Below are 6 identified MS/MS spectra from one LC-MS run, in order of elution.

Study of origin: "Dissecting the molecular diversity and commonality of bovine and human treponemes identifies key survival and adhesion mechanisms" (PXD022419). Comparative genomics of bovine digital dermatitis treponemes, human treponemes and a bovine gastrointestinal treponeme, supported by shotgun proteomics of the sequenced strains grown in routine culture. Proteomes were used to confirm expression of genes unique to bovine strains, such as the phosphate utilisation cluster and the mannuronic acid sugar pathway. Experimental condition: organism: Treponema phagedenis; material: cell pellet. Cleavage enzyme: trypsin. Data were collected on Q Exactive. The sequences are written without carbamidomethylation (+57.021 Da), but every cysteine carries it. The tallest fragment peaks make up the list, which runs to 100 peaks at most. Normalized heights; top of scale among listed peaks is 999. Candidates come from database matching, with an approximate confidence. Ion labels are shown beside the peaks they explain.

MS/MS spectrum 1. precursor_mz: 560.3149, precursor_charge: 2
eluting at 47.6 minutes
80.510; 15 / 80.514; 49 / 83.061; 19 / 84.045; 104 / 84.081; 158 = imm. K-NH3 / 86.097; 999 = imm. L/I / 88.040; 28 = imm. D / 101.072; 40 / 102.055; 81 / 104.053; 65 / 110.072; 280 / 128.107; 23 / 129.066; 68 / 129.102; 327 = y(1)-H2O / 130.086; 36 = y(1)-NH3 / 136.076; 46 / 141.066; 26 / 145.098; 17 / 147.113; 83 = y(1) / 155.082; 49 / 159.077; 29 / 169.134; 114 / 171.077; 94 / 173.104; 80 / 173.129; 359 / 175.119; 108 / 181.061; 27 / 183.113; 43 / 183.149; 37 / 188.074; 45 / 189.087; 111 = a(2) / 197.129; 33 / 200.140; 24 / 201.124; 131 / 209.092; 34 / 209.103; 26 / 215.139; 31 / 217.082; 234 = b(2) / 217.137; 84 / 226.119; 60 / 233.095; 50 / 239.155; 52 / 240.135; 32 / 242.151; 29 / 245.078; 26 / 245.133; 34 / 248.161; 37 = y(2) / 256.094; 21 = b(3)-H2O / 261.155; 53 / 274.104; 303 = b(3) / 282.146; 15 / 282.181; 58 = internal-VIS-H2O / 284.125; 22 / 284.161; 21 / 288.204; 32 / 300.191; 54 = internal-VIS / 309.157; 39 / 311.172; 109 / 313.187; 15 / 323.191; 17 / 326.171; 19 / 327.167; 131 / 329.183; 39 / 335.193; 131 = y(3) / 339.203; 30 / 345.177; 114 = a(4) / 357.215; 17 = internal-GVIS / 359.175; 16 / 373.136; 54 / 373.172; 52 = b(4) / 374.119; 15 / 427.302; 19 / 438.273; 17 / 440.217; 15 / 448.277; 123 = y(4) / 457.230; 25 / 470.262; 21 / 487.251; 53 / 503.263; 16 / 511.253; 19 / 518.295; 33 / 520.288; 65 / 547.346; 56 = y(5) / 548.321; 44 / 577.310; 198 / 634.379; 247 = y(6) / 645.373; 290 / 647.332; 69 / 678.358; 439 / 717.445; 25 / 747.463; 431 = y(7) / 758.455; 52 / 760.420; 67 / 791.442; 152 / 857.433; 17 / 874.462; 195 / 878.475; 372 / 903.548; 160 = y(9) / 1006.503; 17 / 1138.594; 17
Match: TDGVISVLSTK
Certainty: high
Chemical formula: C48H86N12O18 | Bond coverage: 9 of 10 | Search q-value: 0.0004 | Order not fixed by the main ion series: T1-D2

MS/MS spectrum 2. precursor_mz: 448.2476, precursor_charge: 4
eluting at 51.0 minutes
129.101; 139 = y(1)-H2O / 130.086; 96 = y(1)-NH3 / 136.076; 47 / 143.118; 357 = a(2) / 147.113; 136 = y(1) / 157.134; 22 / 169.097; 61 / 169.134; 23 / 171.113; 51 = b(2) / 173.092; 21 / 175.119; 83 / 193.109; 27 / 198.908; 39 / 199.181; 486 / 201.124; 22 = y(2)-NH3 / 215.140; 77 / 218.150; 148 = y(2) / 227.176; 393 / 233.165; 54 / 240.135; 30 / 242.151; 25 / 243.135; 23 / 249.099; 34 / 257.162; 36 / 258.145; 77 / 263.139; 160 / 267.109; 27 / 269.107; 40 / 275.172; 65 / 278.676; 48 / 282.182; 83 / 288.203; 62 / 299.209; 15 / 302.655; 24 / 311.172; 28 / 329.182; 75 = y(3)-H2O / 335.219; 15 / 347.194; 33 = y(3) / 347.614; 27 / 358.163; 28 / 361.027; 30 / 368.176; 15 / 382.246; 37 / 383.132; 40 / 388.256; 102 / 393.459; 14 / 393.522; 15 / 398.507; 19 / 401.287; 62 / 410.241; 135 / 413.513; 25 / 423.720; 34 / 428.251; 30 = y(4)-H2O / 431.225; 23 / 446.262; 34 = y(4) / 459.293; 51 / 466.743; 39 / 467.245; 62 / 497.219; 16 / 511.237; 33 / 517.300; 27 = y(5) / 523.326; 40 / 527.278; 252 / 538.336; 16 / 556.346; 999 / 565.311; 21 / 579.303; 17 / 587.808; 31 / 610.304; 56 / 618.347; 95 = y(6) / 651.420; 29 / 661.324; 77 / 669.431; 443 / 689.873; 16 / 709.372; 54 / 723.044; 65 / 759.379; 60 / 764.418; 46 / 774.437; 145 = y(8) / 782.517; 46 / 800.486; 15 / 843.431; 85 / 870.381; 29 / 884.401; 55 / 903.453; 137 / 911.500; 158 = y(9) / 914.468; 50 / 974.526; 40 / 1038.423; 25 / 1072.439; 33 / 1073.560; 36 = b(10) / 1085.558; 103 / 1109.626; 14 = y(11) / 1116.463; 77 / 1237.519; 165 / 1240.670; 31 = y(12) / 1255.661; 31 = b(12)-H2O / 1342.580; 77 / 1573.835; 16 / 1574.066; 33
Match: GLLEHMVVHGVTAVEAK
Certainty: high
Chemical formula: C79H132N22O23S | Bond coverage: 12 of 16 | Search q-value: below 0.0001 | Order not fixed by the main ion series: G1-L2, L3-H5
Looks chimeric with: LLIPALQK/2 at m/z 448.30, with b(2) 227.176, y(2) 275.172, y(3) 388.256, y(4) 459.293, y(5) 556.346, y(6) 669.431, y(7) 782.517

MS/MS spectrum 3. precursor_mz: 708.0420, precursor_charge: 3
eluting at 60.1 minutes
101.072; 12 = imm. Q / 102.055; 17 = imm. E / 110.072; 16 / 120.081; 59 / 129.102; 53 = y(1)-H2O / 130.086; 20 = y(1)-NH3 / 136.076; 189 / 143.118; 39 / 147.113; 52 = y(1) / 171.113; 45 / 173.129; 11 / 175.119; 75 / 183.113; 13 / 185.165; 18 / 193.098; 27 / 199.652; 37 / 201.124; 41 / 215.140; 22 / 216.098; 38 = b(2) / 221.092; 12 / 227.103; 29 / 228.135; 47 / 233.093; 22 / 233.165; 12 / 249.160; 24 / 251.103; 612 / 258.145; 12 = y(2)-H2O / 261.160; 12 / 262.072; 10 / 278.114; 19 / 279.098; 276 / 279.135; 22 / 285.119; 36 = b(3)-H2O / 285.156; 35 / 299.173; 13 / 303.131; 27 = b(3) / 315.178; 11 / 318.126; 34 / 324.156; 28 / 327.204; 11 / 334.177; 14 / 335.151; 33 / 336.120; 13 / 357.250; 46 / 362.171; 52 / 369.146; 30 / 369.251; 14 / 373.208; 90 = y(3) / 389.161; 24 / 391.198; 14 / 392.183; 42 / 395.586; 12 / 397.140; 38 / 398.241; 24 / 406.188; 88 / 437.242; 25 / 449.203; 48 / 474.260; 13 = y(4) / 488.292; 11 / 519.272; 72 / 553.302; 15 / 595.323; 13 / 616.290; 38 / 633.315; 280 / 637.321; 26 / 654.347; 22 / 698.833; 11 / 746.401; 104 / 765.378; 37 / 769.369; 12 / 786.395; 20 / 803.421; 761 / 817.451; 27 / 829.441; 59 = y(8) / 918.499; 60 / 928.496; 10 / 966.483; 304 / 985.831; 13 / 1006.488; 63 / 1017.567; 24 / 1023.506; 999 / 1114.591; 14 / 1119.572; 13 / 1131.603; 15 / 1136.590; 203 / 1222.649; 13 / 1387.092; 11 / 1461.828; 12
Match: TNSLPPELAEQIGLNATPEK
Certainty: fairly high
Chemical formula: C92H152N24O33 | Bond coverage: 6 of 19 | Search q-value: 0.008 | Order not fixed by the main ion series: T1-N2, L4-I12, G13-A16, P18-E19
Looks chimeric with: AVINVTSEIMPLK/2 at m/z 707.90, with b(2) 171.113, y(3) 357.250, b(4) 398.241, y(4) 488.292, y(7) 817.451, y(8) 918.499, y(9) 1017.567

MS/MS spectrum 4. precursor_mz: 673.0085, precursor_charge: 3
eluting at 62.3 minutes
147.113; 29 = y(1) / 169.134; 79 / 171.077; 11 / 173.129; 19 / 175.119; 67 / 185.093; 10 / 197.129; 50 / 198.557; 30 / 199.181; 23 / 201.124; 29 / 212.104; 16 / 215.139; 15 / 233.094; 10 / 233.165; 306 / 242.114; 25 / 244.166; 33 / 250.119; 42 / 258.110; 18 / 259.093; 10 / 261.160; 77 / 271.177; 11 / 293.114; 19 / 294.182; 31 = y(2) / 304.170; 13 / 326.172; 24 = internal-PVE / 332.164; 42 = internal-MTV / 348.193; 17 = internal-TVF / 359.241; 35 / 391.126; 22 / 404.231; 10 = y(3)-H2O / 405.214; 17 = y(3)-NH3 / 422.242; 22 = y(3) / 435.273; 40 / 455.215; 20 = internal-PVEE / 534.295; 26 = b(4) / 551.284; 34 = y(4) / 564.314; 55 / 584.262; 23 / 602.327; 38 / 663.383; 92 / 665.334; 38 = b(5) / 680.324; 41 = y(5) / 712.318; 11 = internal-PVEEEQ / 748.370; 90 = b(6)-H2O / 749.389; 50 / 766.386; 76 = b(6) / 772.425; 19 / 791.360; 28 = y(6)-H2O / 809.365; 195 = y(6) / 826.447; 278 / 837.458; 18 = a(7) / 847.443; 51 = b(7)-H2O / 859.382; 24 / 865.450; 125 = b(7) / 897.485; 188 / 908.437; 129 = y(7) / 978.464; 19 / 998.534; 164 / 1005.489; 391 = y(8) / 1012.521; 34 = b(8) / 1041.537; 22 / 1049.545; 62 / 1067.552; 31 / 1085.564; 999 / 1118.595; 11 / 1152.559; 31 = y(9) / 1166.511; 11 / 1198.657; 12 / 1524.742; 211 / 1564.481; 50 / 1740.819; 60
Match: KYELMTVFPVEEEQFK
Certainty: high
Chemical formula: C94H141N19O28S | Bond coverage: 12 of 15 | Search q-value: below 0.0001 | Order not fixed by the main ion series: K1-L4

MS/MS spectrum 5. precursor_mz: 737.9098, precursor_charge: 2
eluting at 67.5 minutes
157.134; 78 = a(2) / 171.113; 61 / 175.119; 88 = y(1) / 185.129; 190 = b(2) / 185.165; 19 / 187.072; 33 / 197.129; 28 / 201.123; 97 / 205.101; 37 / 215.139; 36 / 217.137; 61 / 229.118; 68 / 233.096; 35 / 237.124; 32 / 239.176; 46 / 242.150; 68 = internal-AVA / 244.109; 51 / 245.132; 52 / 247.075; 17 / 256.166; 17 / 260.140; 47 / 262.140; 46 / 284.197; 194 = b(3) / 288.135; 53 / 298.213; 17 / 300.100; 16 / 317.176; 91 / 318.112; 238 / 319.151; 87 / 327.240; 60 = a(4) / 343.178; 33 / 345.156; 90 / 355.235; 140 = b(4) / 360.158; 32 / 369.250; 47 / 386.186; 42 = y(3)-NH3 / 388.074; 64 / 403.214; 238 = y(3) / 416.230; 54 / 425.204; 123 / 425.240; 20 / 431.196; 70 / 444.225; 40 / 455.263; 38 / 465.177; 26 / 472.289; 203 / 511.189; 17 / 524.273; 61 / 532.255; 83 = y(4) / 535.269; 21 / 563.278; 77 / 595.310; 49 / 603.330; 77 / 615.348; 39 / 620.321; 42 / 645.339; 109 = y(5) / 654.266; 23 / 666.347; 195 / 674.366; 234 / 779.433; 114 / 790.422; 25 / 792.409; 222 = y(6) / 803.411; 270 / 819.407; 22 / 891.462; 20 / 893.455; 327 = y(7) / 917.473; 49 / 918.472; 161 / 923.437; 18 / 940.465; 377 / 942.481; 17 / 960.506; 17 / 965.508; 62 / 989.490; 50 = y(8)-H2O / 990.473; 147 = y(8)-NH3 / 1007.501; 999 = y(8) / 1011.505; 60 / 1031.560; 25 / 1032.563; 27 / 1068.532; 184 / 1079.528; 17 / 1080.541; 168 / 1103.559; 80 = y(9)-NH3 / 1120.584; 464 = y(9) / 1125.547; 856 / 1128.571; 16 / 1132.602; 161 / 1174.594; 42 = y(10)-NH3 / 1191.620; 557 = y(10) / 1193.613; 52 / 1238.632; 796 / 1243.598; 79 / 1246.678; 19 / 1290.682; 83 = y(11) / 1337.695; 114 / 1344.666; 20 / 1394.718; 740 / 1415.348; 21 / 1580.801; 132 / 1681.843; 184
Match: LAVAINTFLEPMR
Certainty: high
Chemical formula: C67H111N17O18S | Bond coverage: 10 of 12 | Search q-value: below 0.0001 | Order not fixed by the main ion series: L1-A2, P11-M12

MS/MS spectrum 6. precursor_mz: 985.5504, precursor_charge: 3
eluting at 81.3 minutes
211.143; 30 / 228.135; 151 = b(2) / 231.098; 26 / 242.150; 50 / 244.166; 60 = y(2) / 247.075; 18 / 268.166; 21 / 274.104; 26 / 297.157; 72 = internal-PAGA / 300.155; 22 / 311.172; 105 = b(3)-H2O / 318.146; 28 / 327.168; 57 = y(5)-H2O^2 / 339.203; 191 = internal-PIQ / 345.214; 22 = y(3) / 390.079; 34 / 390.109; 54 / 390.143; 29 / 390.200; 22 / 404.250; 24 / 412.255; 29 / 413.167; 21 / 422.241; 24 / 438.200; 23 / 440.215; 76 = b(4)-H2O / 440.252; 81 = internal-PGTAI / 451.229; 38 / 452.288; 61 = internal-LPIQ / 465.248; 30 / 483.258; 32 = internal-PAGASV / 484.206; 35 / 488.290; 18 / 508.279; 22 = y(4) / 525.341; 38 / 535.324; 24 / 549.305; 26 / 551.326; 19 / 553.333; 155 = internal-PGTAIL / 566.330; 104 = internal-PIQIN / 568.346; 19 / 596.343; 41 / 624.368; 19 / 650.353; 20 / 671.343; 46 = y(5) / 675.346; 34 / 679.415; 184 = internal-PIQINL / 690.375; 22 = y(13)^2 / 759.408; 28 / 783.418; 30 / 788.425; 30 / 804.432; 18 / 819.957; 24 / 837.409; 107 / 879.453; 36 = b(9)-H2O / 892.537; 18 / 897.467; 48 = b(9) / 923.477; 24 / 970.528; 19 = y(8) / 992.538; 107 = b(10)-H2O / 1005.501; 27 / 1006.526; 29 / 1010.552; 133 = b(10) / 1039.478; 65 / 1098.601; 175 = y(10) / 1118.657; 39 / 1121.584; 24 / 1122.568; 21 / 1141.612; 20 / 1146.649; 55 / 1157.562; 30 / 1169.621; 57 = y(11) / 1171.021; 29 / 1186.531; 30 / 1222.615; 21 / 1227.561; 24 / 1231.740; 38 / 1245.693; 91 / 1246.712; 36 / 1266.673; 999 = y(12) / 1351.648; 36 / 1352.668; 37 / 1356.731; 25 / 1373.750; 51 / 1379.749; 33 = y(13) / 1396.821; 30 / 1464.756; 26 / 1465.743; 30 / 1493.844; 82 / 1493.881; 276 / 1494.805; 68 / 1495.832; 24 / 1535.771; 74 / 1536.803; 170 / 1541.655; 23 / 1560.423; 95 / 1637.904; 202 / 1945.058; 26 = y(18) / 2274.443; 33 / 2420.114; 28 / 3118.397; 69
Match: NITEPGTAILPIQINLPAGASVLYYTPK
Certainty: fairly high
Chemical formula: C137H220N32O40 | Bond coverage: 12 of 27 | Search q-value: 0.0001 | Order not fixed by the main ion series: N1-I2, T3-I9, P11-N15, G19-A20, S21-L23, P27-K28